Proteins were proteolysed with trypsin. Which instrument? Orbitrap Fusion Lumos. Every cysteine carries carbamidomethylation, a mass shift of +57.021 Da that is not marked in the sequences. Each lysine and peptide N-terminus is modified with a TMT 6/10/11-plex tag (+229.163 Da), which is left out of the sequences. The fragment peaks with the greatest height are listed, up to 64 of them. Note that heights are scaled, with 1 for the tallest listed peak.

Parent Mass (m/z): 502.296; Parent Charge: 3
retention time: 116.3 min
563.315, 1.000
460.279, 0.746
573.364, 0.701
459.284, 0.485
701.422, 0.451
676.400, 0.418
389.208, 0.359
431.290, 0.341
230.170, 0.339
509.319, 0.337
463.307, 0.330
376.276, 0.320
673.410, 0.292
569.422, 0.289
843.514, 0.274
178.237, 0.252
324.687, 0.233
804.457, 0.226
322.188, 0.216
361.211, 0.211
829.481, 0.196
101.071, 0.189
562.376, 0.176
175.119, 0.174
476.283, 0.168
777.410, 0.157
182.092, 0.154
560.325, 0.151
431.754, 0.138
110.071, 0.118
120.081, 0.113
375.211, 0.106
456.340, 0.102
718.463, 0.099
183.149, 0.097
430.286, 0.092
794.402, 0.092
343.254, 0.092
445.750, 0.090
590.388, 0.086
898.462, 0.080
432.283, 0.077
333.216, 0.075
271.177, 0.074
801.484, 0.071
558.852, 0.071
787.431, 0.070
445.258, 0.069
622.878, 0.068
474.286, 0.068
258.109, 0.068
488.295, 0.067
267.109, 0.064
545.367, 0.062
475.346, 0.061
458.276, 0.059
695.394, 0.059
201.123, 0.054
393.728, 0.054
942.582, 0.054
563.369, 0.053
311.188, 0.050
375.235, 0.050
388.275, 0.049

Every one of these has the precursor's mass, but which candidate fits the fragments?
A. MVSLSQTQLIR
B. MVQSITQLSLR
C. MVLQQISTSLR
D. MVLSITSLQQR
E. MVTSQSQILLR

C, MVLQQISTSLR.

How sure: confident, 99%
Fragment annotation:
imm. Q: 101.071
y1: 175.119
int(IS): 201.123
cleaved tag: 230.170
y2-NH3: 271.177
a1: 333.216
b1: 361.211
y3: 375.235
y7-H2O++: 393.728
a2: 432.283
y4-H2O: 458.276
b2: 460.279
y4: 476.283
a3: 545.367
y5: 563.315
b3: 573.364
y6: 676.400
b4: 701.422
y7-NH3: 787.431
a5: 801.484
y7: 804.457
b5: 829.481